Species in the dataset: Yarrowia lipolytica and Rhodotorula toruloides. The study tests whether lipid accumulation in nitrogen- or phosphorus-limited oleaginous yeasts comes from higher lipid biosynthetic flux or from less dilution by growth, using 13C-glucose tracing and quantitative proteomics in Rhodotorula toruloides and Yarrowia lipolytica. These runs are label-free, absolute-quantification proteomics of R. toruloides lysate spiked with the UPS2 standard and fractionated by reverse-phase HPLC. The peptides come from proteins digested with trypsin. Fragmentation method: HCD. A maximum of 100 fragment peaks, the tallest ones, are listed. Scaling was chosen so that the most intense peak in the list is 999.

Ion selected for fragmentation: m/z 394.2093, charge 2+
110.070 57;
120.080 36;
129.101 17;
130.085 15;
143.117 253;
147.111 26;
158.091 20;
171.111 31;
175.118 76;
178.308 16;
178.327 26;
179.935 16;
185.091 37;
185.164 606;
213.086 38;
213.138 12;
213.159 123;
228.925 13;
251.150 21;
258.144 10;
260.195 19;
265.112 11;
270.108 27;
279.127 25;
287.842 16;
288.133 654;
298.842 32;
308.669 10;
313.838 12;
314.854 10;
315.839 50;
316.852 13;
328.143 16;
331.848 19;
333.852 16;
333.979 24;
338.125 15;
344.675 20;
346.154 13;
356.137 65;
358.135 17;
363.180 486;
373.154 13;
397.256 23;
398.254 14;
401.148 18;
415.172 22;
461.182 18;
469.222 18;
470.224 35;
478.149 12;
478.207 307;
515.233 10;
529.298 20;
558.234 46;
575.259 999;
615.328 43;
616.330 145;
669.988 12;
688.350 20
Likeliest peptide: VLPDGMR
Assignment confidence: 0.99
PTMs: none
Cleavages seen: 5 of 6
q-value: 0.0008
Identified fragments: 575.259 y5, 288.133 y5 2+, 185.164 a2, 363.180 y3, 478.207 y4, 213.159 b2, 175.118 y1, 558.234 y5-NH3, 213.086 int. PD, 185.091 int. PD-CO, 270.108 int. PDG, 279.127 y5-H2O 2+, 158.091 y1-NH3, 344.675 y6 2+, 688.350 y6, 461.182 y4-NH3, 401.148 int. PDGM, 346.154 y3-NH3